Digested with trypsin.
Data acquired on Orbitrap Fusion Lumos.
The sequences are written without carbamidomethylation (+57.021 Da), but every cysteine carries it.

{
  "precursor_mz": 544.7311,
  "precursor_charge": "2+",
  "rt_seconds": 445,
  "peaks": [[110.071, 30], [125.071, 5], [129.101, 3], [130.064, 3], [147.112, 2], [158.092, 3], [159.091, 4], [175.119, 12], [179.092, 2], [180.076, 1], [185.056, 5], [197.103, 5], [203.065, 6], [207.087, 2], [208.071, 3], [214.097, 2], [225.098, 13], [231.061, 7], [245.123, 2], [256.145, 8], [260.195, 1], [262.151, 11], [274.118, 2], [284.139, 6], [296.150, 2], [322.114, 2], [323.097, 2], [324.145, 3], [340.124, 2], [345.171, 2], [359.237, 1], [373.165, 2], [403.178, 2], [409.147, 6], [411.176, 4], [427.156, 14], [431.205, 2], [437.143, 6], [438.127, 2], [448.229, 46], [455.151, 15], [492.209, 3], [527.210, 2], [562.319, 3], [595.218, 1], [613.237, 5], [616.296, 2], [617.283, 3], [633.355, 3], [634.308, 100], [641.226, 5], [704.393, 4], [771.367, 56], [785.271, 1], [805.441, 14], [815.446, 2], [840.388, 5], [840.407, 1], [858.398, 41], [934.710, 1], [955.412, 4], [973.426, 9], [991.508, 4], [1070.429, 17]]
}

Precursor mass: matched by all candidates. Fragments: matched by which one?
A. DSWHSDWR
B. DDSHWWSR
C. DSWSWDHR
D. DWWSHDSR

B = DDSHWWSR. How many b and y ions does each candidate match? 4 for A, 10 for B, 3 for C and 3 for D.

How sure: 99%
Peak labels:
H immonium	110.071
y1-NH3	158.092
W immonium	159.091
y1	175.119
int SH-CO	197.103
a2	203.065
int SH-H2O	207.087
int SH	225.098
b2	231.061
y2-NH3	245.123
y2	262.151
int WS	274.118
int HW-CO	296.150
int DSH-H2O	322.114
int HW	324.145
int DSH	340.124
int WW-CO	345.171
int WW	373.165
int SHW	411.176
a4	427.156
y3-NH3	431.205
b4-H2O	437.143
y3	448.229
b4	455.151
a5	613.237
y4-H2O	616.296
y4-NH3	617.283
y4	634.308
b5	641.226
y5	771.367
y6-H2O	840.388
y6	858.398
y7-H2O	955.412
y7	973.426